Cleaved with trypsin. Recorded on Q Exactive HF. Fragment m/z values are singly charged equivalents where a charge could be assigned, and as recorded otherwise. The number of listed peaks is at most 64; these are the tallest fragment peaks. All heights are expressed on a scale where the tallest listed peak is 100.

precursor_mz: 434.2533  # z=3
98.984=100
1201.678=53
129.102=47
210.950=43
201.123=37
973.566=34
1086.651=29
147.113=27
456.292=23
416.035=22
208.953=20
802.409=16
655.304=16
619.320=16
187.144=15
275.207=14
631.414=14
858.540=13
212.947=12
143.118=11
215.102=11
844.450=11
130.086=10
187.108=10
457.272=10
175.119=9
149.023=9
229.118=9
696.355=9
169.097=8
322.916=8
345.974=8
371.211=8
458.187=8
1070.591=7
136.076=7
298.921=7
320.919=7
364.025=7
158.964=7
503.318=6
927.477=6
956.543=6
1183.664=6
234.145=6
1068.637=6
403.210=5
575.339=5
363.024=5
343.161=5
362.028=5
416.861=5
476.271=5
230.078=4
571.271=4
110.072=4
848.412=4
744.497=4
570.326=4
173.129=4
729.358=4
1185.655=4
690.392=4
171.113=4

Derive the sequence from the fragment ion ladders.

The precursor appears at m/z 434.2533 with charge 3+; its neutral mass is 1299.738 Da.

From a start of water plus a proton (19.018), the y ions read from the C-terminal end:
y1 147.113: +128.095 = K
y2 275.207: +128.094 = K
y4 503.318: +228.111 = maybe D + L/I, or E + V, or M + P; order not shown
y5 631.414: +128.096 = K
y6 744.497: +113.083 = L/I
y7 858.540: +114.043 = N
y8 973.566: +115.026 = D
y9 1086.651: +113.085 = L/I
y10 1201.678: +115.027 = D
MH+ - last y ion: 99.07 = V

Together the steps give VDLDNLK<228.111>KK, with each open stretch written as its mass. Mass does not tell L from I, so L stands for either.

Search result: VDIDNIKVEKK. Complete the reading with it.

- VE: calculated 228.111, observed 228.111
Its calculated mass is 1299.740 Da, and the precursor gives 1299.738.

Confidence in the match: 0.99
Ions assigned: 1201.678 is y(10) | 129.102 is y(1)-H2O | 973.566 is y(8) | 1086.651 is y(9) | 147.113 is y(1) | 275.207 is y(2) | 631.414 is y(5) | 858.540 is y(7) | 215.102 is b(2) | 130.086 is y(1)-NH3 | 187.108 is a(2) | 458.187 is internal DIDN | 503.318 is y(4) | 956.543 is y(8)-NH3 | 1183.664 is y(10)-H2O | 1068.637 is y(9)-H2O | 343.161 is internal IDN | 744.497 is y(6)